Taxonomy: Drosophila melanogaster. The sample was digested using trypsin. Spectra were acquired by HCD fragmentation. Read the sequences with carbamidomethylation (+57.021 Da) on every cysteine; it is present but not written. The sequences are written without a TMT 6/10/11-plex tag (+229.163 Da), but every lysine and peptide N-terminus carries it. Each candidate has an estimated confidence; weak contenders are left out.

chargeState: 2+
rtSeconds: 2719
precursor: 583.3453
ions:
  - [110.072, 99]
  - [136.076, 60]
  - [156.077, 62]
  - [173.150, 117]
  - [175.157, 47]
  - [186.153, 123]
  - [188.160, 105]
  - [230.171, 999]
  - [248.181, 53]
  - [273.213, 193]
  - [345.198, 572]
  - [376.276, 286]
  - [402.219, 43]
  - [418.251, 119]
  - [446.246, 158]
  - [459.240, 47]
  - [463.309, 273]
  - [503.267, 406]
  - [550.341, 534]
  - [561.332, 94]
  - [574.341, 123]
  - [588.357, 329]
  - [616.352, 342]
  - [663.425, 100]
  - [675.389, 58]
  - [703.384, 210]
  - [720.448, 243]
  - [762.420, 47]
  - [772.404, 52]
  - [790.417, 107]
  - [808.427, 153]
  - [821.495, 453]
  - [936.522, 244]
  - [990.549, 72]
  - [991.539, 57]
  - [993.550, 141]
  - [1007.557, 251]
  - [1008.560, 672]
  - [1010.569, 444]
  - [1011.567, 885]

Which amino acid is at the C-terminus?
Residue: lysine (K).

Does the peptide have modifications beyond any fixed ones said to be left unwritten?
No.

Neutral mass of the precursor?
Take the m/z, subtract 1.00728, multiply what remains by 2, and you get 1164.676 Da.

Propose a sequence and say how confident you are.
DGTISSK - confident

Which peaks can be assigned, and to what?
230.171 (whole tag), 345.198 (b1), 550.341 (y3), 821.495 (y6), 503.267 (b3), 616.352 (b4), 588.357 (a4), 376.276 (y1), 463.309 (y2), 703.384 (b5), 574.341 (parent-H2O 2+), 790.417 (b6), 663.425 (y4), 675.389 (a5), 772.404 (b6-H2O), 762.420 (a6), 402.219 (b2)

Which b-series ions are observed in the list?
b1, b2, b3, b4, b5 and b6.

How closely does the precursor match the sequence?
Using the theoretical m/z of 583.3451, one obtains an error of +0.4 ppm.